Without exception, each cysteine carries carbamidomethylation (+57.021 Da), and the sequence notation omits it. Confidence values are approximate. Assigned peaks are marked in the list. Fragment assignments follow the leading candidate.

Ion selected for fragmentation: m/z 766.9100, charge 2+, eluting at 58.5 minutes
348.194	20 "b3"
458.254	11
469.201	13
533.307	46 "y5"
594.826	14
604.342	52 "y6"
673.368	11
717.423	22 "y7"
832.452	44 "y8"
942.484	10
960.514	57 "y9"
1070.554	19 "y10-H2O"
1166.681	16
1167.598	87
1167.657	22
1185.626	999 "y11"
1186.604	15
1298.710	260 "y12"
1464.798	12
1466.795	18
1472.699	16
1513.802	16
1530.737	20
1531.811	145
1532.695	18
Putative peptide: AYLPQQDLASGTLR (prob. 0.99)
Formula: C67H109N19O22; Calculated monoisotopic mass: 1531.7995 Da; Backbone bonds with an ion: 7 of 13; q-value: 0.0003; Stretches of unproven order: A1-Y2, P4-Q5, S10-R14

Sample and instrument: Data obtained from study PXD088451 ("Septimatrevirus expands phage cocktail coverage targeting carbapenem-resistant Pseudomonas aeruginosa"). The digestion used trypsin. Instrument for these spectra: timsTOF HT.